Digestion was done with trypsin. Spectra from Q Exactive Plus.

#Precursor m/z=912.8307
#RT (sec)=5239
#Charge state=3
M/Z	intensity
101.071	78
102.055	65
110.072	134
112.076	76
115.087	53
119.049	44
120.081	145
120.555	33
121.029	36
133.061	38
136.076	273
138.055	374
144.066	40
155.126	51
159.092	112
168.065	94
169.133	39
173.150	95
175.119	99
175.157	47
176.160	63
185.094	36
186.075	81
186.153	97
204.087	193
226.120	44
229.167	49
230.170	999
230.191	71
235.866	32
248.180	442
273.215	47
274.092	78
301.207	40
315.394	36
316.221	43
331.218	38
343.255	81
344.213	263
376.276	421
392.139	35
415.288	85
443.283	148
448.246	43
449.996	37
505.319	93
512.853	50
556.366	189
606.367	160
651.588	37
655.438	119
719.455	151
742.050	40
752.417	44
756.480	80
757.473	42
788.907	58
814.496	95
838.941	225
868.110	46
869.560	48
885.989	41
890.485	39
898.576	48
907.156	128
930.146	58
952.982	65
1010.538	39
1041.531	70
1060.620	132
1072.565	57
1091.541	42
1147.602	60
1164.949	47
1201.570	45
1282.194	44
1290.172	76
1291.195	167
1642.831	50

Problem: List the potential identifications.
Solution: [TMT6plex]-NVLVTLYERDEDNNLLTEK[TMT6plex] - 99%

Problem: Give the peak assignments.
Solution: 376.276 [y1], 505.319 [y2], 606.367 [y3], 719.455 [y4], 1060.620 [y7], 1041.531 [y15²⁺], 1147.602 [y17²⁺], 344.213 [b1], 443.283 [b2], 556.366 [b3], 655.438 [b4], 756.480 [b5], 869.560 [b6], 838.941 [b12²⁺], 952.982 [b14²⁺], 316.221 [a1], 415.288 [a2], 907.156 [p-NH3³⁺], 102.055 [immonium E], 136.076 [immonium Y], 230.170 [tag ion]